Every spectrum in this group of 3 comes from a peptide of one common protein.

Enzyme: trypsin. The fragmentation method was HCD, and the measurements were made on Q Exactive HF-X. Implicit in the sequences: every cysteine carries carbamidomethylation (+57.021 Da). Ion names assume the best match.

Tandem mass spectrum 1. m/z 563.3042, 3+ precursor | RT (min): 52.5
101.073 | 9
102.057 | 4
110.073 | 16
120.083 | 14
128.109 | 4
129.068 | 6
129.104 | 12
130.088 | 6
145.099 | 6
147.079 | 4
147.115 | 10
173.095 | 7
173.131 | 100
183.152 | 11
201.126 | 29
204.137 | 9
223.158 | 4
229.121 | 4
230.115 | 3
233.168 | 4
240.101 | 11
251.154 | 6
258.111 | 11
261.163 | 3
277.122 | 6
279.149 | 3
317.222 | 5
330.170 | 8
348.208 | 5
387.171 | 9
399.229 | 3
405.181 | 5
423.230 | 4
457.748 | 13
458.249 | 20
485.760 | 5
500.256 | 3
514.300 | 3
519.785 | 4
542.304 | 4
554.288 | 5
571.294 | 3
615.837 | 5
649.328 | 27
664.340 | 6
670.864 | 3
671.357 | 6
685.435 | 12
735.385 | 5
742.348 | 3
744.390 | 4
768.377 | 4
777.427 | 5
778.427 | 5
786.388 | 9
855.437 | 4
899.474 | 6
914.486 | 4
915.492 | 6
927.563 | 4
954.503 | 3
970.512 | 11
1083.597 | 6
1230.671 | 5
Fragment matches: 147.115 = y1 +K, 423.230 = y3 +FE, 649.328 = y5 +PE, 786.388 = y6 +H, 899.474 = y7 +L, 970.512 = y8 +A, 485.760 = y8²⁺, 1083.597 = y9 +L, 542.304 = y9²⁺, 1230.671 = y10 +F, 615.837 = y10²⁺, 744.390 = y12²⁺ +EQ, 201.126 = b2 +TV, 330.170 = b3 +E, 129.104 = y1-H2O, 130.088 = y1-NH3, 768.377 = y6-H2O, 670.864 = y11-H2O²⁺, 671.357 = y11-NH3²⁺, 735.385 = y12-H2O²⁺, 173.131 = a2, 223.158 = LH-CO internal, 229.121 = VE internal, 230.115 = EQ-CO internal, 233.168 = FL-CO internal, 240.101 = EQ-H2O internal, 251.154 = LH internal, 258.111 = EQ internal, 261.163 = FL internal, 277.122 = EF internal, 348.208 = LHP internal, 387.171 = EQF-H2O internal, 405.181 = EQF internal, 101.073 = imm(Q), 102.057 = imm(E), 110.073 = imm(H), 120.083 = imm(F)
Sequences that fit:
  TVEQFLALHPEFEK (very high, 99%)

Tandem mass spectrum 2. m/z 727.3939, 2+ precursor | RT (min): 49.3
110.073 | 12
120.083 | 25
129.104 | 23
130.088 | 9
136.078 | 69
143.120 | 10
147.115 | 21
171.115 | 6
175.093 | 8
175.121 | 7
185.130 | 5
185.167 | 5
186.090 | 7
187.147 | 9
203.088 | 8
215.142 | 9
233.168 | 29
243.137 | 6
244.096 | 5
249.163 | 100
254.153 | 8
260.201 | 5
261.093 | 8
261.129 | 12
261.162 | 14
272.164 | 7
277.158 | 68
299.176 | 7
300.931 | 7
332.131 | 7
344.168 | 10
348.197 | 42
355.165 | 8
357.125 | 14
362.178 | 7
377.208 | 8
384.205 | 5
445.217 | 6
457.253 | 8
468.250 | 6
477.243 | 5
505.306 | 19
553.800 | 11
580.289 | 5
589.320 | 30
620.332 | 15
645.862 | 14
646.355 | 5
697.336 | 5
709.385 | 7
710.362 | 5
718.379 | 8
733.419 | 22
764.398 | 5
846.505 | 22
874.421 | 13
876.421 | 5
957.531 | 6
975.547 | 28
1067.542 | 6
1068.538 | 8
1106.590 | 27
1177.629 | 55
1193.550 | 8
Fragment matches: 147.115 = y1 +K, 377.208 = y3 +TE, 505.306 = y4 +K, 620.332 = y5 +D, 733.419 = y6 +L, 846.505 = y7 +I, 975.547 = y8 +E, 1106.590 = y9 +M, 553.800 = y9²⁺, 1177.629 = y10 +A, 589.320 = y10²⁺, 645.862 = y11²⁺ +L, 277.158 = b2 +YL, 348.197 = b3 +A, 129.104 = y1-H2O, 130.088 = y1-NH3, 957.531 = y8-H2O, 249.163 = a2, 175.093 = AM-CO internal, 185.130 = LA internal, 203.088 = AM internal, 215.142 = EI-CO internal, 243.137 = EI internal, 261.093 = ME internal, 332.131 = AME internal, 445.217 = LAME internal, 136.078 = imm(Y)
Sequences that fit:
  YLAMEILDKTEK (very high, 99%)

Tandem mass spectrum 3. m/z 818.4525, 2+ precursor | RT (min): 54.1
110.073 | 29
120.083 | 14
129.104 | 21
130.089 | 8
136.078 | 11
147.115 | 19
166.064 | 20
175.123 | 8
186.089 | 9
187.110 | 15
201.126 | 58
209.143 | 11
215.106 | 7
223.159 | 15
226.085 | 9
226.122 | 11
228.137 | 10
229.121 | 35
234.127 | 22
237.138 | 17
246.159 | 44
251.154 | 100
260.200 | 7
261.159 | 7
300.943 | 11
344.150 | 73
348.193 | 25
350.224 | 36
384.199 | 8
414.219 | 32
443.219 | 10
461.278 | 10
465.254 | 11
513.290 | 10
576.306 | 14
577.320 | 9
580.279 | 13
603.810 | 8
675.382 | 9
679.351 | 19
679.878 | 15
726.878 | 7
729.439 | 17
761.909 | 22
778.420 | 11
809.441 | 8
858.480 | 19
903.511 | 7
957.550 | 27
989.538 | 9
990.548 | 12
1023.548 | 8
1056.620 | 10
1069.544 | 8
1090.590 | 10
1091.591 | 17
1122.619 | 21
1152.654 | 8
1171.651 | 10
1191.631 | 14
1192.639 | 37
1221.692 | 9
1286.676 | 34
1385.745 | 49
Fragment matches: 175.123 = y1 +R, 246.159 = y2 +A, 729.439 = y7, 858.480 = y8 +E, 957.550 = y9 +V, 1056.620 = y10 +V, 1171.651 = y11 +D, 1286.676 = y12 +D, 1385.745 = y13 +V, 761.909 = y14²⁺ +H, 251.154 = b2 +LH, 350.224 = b3 +V, 465.254 = b4 +D, 580.279 = b5 +D, 679.351 = b6 +V, 778.420 = b7 +V, 577.320 = y11-H2O²⁺, 223.159 = a2, 809.441 = precursor-H2O²⁺, 187.110 = VD-CO internal, 209.143 = HV-CO internal, 215.106 = VD internal, 237.138 = HV internal, 110.073 = imm(H)
Sequences that fit:
  LHVDDVVEGVVLDAR (very high, 99%)
Probable second peptide in the scan: DIDVTTSNLVDISNK (2+, m/z 817.43): 147.115 = y1, 229.121 = b2, 261.159 = y2, 344.150 = b3, 348.193 = y3, 443.219 = b4, 461.278 = y4, 576.306 = y5, 989.538 = y9, 1090.590 = y10, 1191.631 = y11

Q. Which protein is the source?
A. 16S rRNA (cytosine(967)-C(5))-methyltransferase (rsmB, A0AAW9JV06, Carnobacterium maltaromaticum).

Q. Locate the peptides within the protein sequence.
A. YLAMEILDKTEK (23-34), LHVDDVVEGVVLDAR (316-330), TVEQFLALHPEFEK (410-423).

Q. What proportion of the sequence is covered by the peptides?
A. Covered residues: 41/462 (9%).